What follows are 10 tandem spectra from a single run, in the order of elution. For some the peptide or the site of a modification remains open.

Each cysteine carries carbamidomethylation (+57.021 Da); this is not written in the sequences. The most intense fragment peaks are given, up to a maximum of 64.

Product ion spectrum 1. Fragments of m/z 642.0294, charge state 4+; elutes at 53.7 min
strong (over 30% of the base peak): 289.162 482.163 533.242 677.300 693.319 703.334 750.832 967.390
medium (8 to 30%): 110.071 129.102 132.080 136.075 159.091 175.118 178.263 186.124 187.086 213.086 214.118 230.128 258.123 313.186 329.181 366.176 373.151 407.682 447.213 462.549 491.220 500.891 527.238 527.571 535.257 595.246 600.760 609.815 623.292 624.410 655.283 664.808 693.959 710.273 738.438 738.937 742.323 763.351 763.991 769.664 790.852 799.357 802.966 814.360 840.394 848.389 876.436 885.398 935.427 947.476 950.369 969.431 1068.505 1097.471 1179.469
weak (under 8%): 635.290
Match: AWDLHDNDPN[+0.9840]GKSNNAHWSDNR picked at isotope +1
ID confidence: good
Fragment ions: b8 = 967.390, y2 = 289.162, y14^3 = 533.242, y5 = 677.300, int(HDND) = 482.163, y13^2 = 750.832, y12^2 = 693.319, y4 = 491.220, y6 = 814.360, y14^2 = 799.357, y10^2 = 600.760, Imm-H = 110.071, int(GK) = 186.124, b3 = 373.151, y12^3 = 462.549, a2 = 230.128, b2 = 258.123, b10 = 1179.469, y13-NH3^2 = 742.323, y13^3 = 500.891, y6^2 = 407.682, y20^3 = 769.664, y1 = 175.118, int(DLH) = 366.176, y14-NH3^2 = 790.852, int(DP) = 213.086, y11^2 = 664.808, b5 = 623.292, Imm-W = 159.091, b8-NH3 = 950.369, y7 = 885.398

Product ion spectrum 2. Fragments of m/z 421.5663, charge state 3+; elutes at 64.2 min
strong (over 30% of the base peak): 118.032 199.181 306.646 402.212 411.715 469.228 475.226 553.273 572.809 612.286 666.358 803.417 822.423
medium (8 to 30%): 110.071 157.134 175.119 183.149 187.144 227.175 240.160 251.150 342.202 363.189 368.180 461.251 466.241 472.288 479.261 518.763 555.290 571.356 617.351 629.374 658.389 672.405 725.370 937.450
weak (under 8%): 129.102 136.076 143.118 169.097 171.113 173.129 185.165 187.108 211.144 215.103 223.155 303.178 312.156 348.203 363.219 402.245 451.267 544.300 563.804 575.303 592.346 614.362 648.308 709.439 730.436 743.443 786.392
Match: LIVDPLHGQDR
ID confidence: firm
Fragment ions: y7^2 = 411.715, y5 = 612.286, a2 = 199.181, y4 = 475.226, y5^2 = 306.646, y7 = 822.423, y8^2 = 469.228, y1 = 175.119, Imm-H = 110.071, y6 = 725.370, y9^2 = 518.763, int(PL-CO) = 183.149, b2 = 227.175, int(LH) = 251.150, y6^2 = 363.189, y8 = 937.450, int(VD-CO) = 187.108, int(PL) = 211.144, int(VD) = 215.103, int(LH-CO) = 223.155, int(PLHGQD) = 648.308, int(VDP) = 312.156, int(PLH) = 348.203, y10^2 = 575.303

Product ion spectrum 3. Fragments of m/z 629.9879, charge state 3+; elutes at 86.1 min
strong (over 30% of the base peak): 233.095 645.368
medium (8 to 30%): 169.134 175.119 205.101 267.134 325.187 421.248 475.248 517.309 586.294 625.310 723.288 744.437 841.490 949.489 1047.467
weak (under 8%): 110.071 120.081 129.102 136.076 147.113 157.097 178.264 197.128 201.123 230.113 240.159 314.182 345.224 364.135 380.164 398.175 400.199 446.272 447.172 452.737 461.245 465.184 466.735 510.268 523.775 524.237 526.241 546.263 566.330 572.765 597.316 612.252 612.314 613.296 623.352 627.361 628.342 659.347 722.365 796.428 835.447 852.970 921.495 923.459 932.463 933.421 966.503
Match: GS[+79.9663]VYHVPLNPVQATAVR
ID confidence: good
Fragment ions: y6 = 645.368, b6-H3PO4 = 625.310, b9-H3PO4 = 949.489, y8 = 841.490, y5 = 517.309, b9 = 1047.467, int(VP-CO) = 169.134, y8^2 = 421.248, b9-H3PO4^2 = 475.248, y7 = 744.437, b6 = 723.288, y1 = 175.119, int(PLN) = 325.187, y4 = 446.272, b8-H3PO4 = 835.447, y6-NH3 = 628.342, y6-H2O = 627.361, b10-H3PO4^2 = 523.775, b11-H2O^2 = 613.296, int(VP) = 197.128, Imm-Y = 136.076, b5-H3PO4 = 526.241, b10^2 = 572.765, b8 = 933.421, b9^2 = 524.237, y6-H2O^2 = 314.182, Imm-H = 110.071, b7-H3PO4 = 722.365, y3 = 345.224, int(VYH) = 400.199

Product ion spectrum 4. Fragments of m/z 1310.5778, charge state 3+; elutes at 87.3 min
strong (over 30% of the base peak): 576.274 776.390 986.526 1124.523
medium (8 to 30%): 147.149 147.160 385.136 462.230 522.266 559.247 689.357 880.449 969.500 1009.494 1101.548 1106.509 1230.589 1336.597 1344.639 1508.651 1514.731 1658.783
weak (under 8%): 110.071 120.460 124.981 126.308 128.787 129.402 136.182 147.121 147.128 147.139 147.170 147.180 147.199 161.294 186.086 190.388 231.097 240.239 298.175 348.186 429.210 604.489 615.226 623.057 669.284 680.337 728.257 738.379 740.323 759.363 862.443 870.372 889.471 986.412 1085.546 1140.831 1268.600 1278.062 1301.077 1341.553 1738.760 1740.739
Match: SPSIHGTSLEDPDGDTEMTDGGAGSGLNEDPLSLNNNSK picked at isotope +1
ID confidence: firm
Fragment ions: y9 = 986.526, b11 = 1124.523, y5 = 576.274, y7 = 776.390, y10 = 1101.548, b10 = 1009.494, y6 = 689.357, y9-NH3 = 969.500, b13 = 1336.597, y12 = 1344.639, y4 = 462.230, y14 = 1514.731, b9 = 880.449, y16 = 1658.783, b11-H2O = 1106.509, int(DPDG) = 385.136, b5 = 522.266, b15 = 1508.651, y11 = 1230.589, y5-NH3 = 559.247, b9-H2O = 862.443, b7 = 680.337, int(PDGDTE) = 615.226, y7-NH3 = 759.363, int(TE) = 231.097, y8 = 889.471, y3 = 348.186, b28-NH3^2 = 1341.553, int(PSI) = 298.175, int(GGA) = 186.086, int(SLNN) = 429.210, Imm-H = 110.071

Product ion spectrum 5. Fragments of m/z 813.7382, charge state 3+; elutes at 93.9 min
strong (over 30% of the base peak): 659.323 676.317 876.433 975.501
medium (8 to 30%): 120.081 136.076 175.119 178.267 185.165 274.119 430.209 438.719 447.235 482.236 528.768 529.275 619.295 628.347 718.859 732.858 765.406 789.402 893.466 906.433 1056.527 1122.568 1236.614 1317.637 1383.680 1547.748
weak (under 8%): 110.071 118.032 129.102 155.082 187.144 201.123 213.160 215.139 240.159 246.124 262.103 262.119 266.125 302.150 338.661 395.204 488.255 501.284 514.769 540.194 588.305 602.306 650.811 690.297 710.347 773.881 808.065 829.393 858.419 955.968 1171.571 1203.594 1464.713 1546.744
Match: PGFQVVHQYFNFVSLGHSGYR
ID confidence: firm
Fragment ions: y8 = 876.433, y6 = 676.317, b11^2 = 659.323, y9 = 975.501, y7 = 789.402, b5 = 529.275, b8^2 = 447.235, b12^2 = 732.858, Imm-F = 120.081, b4 = 430.209, y10 = 1122.568, y11 = 1236.614, y5 = 619.295, b7 = 765.406, y15^2 = 906.433, Imm-Y = 136.076, y4 = 482.236, b9 = 1056.527, b8 = 893.466, b11 = 1317.637, y8^2 = 438.719, b6 = 628.347, b9^2 = 528.768, y1 = 175.119, y12 = 1383.680, y13 iso1 = 1547.748, y13 = 1546.744, b2 = 155.082, b3 = 302.150, b10 = 1203.594, parent-NH3^3 = 808.065, Imm-H = 110.071, y3 = 395.204, b11-NH3^2 = 650.811, y16^2 = 955.968, y8-H2O = 858.419, int(FN) = 262.119, b10^2 = 602.306, b12 = 1464.713, int(HQ) = 266.125, y20^2 = 1171.571, int(SL) = 201.123, y6^2 = 338.661, y14-NH3^2 = 829.393, y13^2 = 773.881, y9^2 = 488.255, a5 = 501.284

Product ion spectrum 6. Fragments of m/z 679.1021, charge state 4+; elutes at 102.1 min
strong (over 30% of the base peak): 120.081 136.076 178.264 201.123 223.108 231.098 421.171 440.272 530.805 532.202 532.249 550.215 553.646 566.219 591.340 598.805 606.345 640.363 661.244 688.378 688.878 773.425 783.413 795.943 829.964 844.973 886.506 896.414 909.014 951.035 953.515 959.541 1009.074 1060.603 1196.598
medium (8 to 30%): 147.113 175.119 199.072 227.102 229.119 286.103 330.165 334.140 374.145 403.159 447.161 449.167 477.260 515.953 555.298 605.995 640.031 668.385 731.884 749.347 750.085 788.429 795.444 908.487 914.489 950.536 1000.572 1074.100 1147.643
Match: VNDKYEFPETIDLSPFVDKDVLK picked at isotope +2
ID confidence: good
Fragment ions: Imm-Y = 136.076, y9 = 1060.603, b7 = 896.414, Imm-F = 120.081, y9^2 = 530.805, y12^2 iso1 = 688.878, y14^2 iso1 = 795.943, y12^2 = 688.378, y10 = 1147.643, b6 = 749.347, y14^2 = 795.444, y1 = 147.113, y16^3 = 605.995, y16^2 = 908.487

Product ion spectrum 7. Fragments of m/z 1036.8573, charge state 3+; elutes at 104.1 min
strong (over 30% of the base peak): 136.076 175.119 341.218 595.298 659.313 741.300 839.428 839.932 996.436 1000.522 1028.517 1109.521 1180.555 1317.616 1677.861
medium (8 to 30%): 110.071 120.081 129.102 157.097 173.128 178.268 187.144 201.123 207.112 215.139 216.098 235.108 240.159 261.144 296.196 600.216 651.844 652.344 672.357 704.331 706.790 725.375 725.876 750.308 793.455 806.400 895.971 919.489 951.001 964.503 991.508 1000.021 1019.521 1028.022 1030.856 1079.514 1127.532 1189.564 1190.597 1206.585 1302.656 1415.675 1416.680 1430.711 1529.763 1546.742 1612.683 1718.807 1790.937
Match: HRHLNMTVAELFLDIHAIYEEQQGSR picked at isotope +1
ID confidence: good
Fragment ions: y10 = 1180.555, y9 = 1109.521, b14^2 iso1 = 839.932, y8 = 996.436, b14^2 = 839.428, y11 = 1317.616, b10^2 = 595.298, y1 = 175.119, Imm-Y = 136.076, b14 = 1677.861, b17^2 iso1 = 1000.522, y11^2 = 659.313, int(TV) = 201.123, Imm-F = 120.081, b16^2 = 964.503, Imm-H = 110.071, b11^2 iso1 = 652.344, b11^2 = 651.844, b12^2 iso1 = 725.876, b15^2 = 895.971, b15 = 1790.937, int(TV-CO) = 173.128, b17^2 = 1000.021, b17-NH3^2 = 991.508, b3-H2O^2 = 207.112, y12 = 1430.711, b12^2 = 725.375, y6 = 704.331

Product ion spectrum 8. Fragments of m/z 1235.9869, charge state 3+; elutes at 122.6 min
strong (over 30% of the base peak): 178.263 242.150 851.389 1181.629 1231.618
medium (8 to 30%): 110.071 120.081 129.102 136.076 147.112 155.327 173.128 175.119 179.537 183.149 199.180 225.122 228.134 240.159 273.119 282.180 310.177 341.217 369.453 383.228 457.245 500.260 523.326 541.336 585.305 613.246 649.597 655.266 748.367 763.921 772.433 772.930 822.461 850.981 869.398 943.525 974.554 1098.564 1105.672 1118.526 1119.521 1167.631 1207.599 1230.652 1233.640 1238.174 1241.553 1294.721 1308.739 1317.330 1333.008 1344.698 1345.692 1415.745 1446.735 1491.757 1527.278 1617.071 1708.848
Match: LQVSLISHLLN[+0.9840]TSHVGANLSEFLLNQQYQFYK
ID confidence: tentative
Fragment ions: b2 = 242.150, b22^2 = 1181.629, y9 = 1231.618, y8 iso1 = 1119.521, y8 = 1118.526, Imm-Y = 136.076, b14^2 = 772.930, b2-NH3 = 225.122, b18^2 = 943.525, y1-H2O = 129.102, y10 iso1 = 1345.692, b23^2 = 1238.174, Imm-H = 110.071, b24^2 = 1294.721, y11 = 1491.757, y10 = 1344.698, y5 = 748.367, int(QV) = 228.134, b16^2 = 850.981, y3 = 457.245, b26^2 = 1415.745, b15^2 = 822.461, Imm-F = 120.081, b14-H2O^2 = 763.921, b5 = 541.336, b9-NH3 = 974.554, y2 = 310.177, b3 = 341.217, b5-H2O = 523.326, y1 = 147.112, y4 = 585.305

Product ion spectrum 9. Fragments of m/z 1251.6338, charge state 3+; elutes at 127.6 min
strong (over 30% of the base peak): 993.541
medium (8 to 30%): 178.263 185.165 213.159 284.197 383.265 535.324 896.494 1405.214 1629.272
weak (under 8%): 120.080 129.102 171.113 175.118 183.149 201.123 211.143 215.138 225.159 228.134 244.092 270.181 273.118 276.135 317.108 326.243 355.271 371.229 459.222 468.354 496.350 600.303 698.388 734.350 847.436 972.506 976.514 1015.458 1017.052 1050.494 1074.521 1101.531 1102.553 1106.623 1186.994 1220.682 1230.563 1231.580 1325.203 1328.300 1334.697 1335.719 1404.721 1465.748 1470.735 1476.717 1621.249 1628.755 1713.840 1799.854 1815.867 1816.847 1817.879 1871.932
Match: VILGISNDMPSFLIEN[+0.9840]HYELMNNLPPTYFQLK picked at isotope +1
ID confidence: tentative
Close rivals: VILGISN[+0.9840]DMPSFLIENHYELMNNLPPTYFQLK picked at isotope +1 - speculative; VILGISNDMPSFLIENHYELMN[+0.9840]NLPPTYFQLK picked at isotope +1 - speculative
Fragment ions (top candidate): y8 = 993.541, a2 = 185.165, b2 = 213.159, b4 = 383.265, y23^2 = 1405.214, y7 = 896.494, int(ILG) = 284.197, y4 = 535.324, int(PPTYFQ) = 734.350, y5 = 698.388, int(PPTY) = 459.222, y29^2 = 1713.840, int(IS) = 201.123, int(SND) = 317.108, y1-H2O = 129.102, y27^2 = 1628.755, y9 = 1106.623, y3-NH3 = 371.229, b3 = 326.243, y10 = 1220.682, a4 = 355.271, a5 = 468.354, Imm-F = 120.080, y24^2 = 1470.735, y12 = 1465.748, int(LP-CO) = 183.149, y31-H2O^2 = 1817.879, int(FQ) = 276.135, int(NL) = 228.134, y11 = 1334.697, b5 = 496.350, int(LG) = 171.113, y8-NH3 = 976.514, int(LP) = 211.143

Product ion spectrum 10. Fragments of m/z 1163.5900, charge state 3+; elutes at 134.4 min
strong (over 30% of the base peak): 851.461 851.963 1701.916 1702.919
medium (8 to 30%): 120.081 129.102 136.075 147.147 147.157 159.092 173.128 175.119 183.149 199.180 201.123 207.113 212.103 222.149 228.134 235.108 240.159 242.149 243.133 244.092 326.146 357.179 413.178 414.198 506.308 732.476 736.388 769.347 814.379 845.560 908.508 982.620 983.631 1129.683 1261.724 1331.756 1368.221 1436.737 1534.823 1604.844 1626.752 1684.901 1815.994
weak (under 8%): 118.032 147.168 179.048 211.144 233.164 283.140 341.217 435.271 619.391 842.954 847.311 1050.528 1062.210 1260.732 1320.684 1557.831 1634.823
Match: SFAPNNSIQDGLDQWIPASDAMFHLLLAFLR picked at isotope +1
ID confidence: good
Fragment ions: y15 iso1 = 1702.919, y15^2 iso1 = 851.963, y15 = 1701.916, y15^2 = 851.461, Imm-W = 159.092, b2 = 235.108, Imm-F = 120.081, a2 = 207.113, y1 = 175.119, y8 iso1 = 983.631, y7 = 845.560, y9 = 1129.683, y8 = 982.620, int(PNN) = 326.146, y6 = 732.476, int(PNNS) = 413.178, y4 = 506.308, y11 = 1331.756, int(IQD) = 357.179, y15-NH3 = 1684.901, b8-NH3 = 814.379, int(IQDG) = 414.198, y10 = 1260.732, y3 = 435.271, y5 = 619.391, y15-NH3^2 = 842.954, int(APN) = 283.140

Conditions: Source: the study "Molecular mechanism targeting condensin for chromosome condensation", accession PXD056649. organism=Saccharomyces cerevisiae. Crosslinking mass spectrometry of recombinant budding yeast proteins to map how the shugoshin Sgo1 binds the condensin subunit Ycg1. Full-length Sgo1 with the condensin holo-complex, and an Sgo1 fragment (350-590) with a Ycg1-Brn1 subcomplex, were crosslinked with BS3 or EDC and the crosslinked bands were digested and analysed. Purified proteins crosslinked with BS3 (or EDC/NHS), resolved by SDS-PAGE, bands reduced, alkylated, digested with GluC plus trypsin or trypsin only; EASY-Spray 50 cm C18 nanoLC, Orbitrap Fusion Lumos, high/high MS and MS2 in Orbitrap. The sample: material: recombinant full-length Sgo1 with condensin holo-complex; treatment: BS3 crosslinking; extract: gel band, GluC then trypsin digest. The digestion used trypsin. Source instrument: Orbitrap Fusion Lumos.